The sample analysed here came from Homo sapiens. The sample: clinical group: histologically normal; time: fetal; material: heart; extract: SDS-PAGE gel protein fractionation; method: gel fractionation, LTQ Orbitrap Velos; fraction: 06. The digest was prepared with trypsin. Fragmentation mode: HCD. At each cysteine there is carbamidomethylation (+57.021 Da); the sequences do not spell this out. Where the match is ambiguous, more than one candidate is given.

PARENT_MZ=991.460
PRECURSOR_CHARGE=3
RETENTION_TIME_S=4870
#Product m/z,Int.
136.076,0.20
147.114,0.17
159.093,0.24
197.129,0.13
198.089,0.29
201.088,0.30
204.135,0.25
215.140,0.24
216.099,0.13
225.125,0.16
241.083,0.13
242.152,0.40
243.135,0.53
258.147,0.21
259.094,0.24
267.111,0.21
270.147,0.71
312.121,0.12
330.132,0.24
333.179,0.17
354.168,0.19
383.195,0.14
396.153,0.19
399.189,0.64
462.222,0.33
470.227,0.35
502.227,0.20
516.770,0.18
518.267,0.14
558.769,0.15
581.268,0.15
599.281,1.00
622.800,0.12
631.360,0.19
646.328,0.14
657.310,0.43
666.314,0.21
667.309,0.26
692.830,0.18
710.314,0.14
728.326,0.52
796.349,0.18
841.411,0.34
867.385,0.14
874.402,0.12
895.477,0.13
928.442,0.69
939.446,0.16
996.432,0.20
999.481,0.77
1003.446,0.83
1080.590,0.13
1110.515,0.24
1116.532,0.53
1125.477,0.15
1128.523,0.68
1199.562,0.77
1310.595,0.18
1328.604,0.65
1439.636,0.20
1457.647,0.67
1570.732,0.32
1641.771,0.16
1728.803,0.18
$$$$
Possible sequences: {"[+43.0058]-Q[+0.9840]LEAEKMELQSALEEAEASLEHEEGK": "very strong, 99%"}
Modified residues: carbamylation on the N-terminus and deamidation on Q1; Molecular formula: C123H198N32O51S; Calculated monoisotopic mass: 2971.3604 Da
Peak annotations: y1 (147.114), QS-H2O internal (198.089), EA internal (201.088), y2 (204.135), LE-CO internal (215.140), QS internal (216.099), LE-H2O internal (225.125), EE-H2O internal (241.083), LQ internal (242.152), LE internal (243.135), a2 (258.147), EE internal (259.094), EH internal (267.111), EAE-H2O internal (312.121), EAE internal (330.132), y3 (333.179), EHE internal (396.153), y4 (462.222), b8²⁺ (502.227), b9²⁺ (558.769), y5-H2O (581.268), y5 (599.281), b10²⁺ (622.800), b11-H2O²⁺ (657.310), b11²⁺ (666.314), b12-H2O²⁺ (692.830), y6-H2O (710.314), y6 (728.326), y7 (841.411), b7 (874.402), y8 (928.442), y9 (999.481), b8 (1003.446), y10-H2O (1110.515), b9 (1116.532), y10 (1128.523), y11 (1199.562), y12-H2O (1310.595), y12 (1328.604), y13-H2O (1439.636), y13 (1457.647), y14 (1570.732), y15 (1641.771), y16 (1728.803)